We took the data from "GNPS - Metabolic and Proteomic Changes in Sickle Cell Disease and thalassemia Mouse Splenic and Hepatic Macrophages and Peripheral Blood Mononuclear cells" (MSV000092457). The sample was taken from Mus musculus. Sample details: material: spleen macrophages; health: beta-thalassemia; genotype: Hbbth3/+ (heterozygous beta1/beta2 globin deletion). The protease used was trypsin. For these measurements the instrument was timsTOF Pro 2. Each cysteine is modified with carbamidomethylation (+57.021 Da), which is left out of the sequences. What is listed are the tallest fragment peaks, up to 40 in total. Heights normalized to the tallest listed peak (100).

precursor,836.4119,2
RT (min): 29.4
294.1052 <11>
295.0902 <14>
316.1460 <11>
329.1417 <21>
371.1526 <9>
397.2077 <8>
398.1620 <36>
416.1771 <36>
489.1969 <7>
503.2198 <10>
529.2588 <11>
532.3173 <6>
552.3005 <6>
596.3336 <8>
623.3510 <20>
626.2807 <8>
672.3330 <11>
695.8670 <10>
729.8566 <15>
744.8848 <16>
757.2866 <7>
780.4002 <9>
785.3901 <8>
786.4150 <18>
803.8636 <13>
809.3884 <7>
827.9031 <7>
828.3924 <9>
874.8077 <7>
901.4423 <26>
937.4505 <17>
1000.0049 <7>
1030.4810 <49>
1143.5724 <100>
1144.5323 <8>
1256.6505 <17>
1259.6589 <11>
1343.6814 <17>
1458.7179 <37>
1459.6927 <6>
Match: NVDSILEDYANYKK
Certainty: near certain, 99%
PTMs: none | Formula: C74H114N18O26 | Mass error: -3.5 ppm | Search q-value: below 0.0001 | Protein match: Mortality factor 4-like protein 1 (Morf4l1, P60762) | Taxon: Mus musculus | Observed mass: 1670.809 Da | Residues the ladder does not order: N1-V2, A10-K14
Peak annotations: 623.3510 (y5+) | 786.4150 (y6+) | 901.4423 (y7+) | 1030.4810 (y8+) | 1143.5724 (y9+) | 1256.6505 (y10+) | 1343.6814 (y11+) | 1458.7179 (y12+) | 729.8566 (y12++) | 329.1417 (b3+) | 416.1771 (b4+) | 529.2588 (b5+) | 398.1620 (b4-H2O+) | 827.9031 (parent-NH3++)